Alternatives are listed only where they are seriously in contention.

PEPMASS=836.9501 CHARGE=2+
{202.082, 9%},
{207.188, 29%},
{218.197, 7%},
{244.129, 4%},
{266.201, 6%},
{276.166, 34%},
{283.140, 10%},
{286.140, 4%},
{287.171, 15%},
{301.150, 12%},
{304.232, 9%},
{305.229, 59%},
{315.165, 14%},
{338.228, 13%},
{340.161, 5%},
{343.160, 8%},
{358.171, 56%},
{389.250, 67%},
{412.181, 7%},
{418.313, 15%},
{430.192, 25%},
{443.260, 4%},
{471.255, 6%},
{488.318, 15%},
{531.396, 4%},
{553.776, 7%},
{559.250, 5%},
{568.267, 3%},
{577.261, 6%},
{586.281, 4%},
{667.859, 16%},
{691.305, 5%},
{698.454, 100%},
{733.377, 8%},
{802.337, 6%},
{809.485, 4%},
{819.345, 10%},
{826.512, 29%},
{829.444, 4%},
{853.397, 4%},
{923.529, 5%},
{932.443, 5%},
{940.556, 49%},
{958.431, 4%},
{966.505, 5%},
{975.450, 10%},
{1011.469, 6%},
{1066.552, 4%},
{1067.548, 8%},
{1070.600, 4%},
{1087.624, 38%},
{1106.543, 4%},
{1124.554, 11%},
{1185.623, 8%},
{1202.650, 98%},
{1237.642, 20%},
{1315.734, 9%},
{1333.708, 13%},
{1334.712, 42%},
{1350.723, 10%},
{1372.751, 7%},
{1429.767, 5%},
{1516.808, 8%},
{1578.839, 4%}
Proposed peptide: [+43.0058]-LSGGIDFNQPLVITR (99%)
Mods: carbamylation on the N-terminus
Error: -5.2 ppm
Protein match: PDZ and LIM domain protein 3 (PDLIM3, Q53GG5)
Protein positions: 17-31
Neutral mass: 1671.886 Da
Stretches of unproven order: P10-L11, T14-R15
Assignments:
{202.082, 9%} "internal SGG",
{207.188, 29%} "none",
{218.197, 7%} "none",
{244.129, 4%} "b2",
{266.201, 6%} "none",
{276.166, 34%} "y2",
{283.140, 10%} "b3-H2O",
{286.140, 4%} "internal GID",
{287.171, 15%} "none",
{301.150, 12%} "b3",
{304.232, 9%} "none",
{305.229, 59%} "none",
{315.165, 14%} "internal SGGI",
{338.228, 13%} "none",
{340.161, 5%} "b4-H2O",
{343.160, 8%} "internal GGID",
{358.171, 56%} "b4",
{389.250, 67%} "y3",
{412.181, 7%} "none",
{418.313, 15%} "none",
{430.192, 25%} "none",
{443.260, 4%} "a5",
{471.255, 6%} "b5",
{488.318, 15%} "y4",
{531.396, 4%} "none",
{553.776, 7%} "none",
{559.250, 5%} "none",
{568.267, 3%} "b6-H2O",
{577.261, 6%} "none",
{586.281, 4%} "b6",
{667.859, 16%} "none",
{691.305, 5%} "none",
{698.454, 100%} "y6",
{733.377, 8%} "none",
{802.337, 6%} "none",
{809.485, 4%} "y7-NH3",
{819.345, 10%} "none",
{826.512, 29%} "y7",
{829.444, 4%} "none",
{853.397, 4%} "none",
{923.529, 5%} "y8-NH3",
{932.443, 5%} "none",
{940.556, 49%} "y8",
{958.431, 4%} "b9-NH3",
{966.505, 5%} "none",
{975.450, 10%} "b9",
{1011.469, 6%} "none",
{1066.552, 4%} "none",
{1067.548, 8%} "none",
{1070.600, 4%} "y9-NH3",
{1087.624, 38%} "y9",
{1106.543, 4%} "none",
{1124.554, 11%} "none",
{1185.623, 8%} "y10-NH3",
{1202.650, 98%} "y10",
{1237.642, 20%} "none",
{1315.734, 9%} "y11",
{1333.708, 13%} "none",
{1334.712, 42%} "none",
{1350.723, 10%} "none",
{1372.751, 7%} "y12",
{1429.767, 5%} "y13",
{1516.808, 8%} "y14",
{1578.839, 4%} "none"

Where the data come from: Species: Homo sapiens. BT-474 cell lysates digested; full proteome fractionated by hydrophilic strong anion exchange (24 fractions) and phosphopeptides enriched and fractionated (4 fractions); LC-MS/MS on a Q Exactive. Digest: trypsin. Fragmentation method: HCD.